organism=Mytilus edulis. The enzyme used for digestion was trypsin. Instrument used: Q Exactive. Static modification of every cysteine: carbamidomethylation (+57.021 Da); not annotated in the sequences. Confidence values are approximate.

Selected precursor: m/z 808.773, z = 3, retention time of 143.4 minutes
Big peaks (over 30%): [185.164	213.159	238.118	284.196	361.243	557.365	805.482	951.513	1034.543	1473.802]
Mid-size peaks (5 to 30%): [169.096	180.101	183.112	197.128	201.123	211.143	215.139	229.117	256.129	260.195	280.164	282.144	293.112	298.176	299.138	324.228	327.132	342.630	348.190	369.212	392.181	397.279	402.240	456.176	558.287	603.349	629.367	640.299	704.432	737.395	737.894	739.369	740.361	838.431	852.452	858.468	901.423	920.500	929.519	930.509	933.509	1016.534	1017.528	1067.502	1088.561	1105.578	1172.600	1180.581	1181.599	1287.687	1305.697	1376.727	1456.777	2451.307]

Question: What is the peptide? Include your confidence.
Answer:
- VIALYYEVPASLANDTFPVTLK	99%

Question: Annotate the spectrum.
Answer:
169.096 → int. PA
183.112 → int. SL-H2O
185.164 → a2
197.128 → int. VP
201.123 → int. SL
213.159 → b2
215.139 → int. TL
229.117 → int. EV
238.118 → int. PAS-H2O
256.129 → int. PAS
260.195 → y2
280.164 → int. PVT-H2O
284.196 → b3
293.112 → int. YE
298.176 → int. PVT
299.138 → int. YY-CO
327.132 → int. YY
348.190 → int. ALY
361.243 → y3
369.212 → int. PASL
392.181 → int. YEV
397.279 → b4
456.176 → int. YYE
557.365 → y5
704.432 → y6
737.395 → y14^2
805.482 → y7
852.452 → b7
920.500 → y8
933.509 → b8-H2O
951.513 → b8
1016.534 → y9-H2O
1017.528 → y9-NH3
1034.543 → y9
1088.561 → y10-NH3
1105.578 → y10
1287.687 → y12-H2O
1305.697 → y12
1376.727 → y13
1456.777 → y14-NH3
1473.802 → y14

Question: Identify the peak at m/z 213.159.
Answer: At m/z 213.159: b2, corresponding to the first 2 residues (VI), charge 1+.

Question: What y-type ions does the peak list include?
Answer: y2, y3, y5, y6, y7, y8, y9, y10, y12, y13 and y14.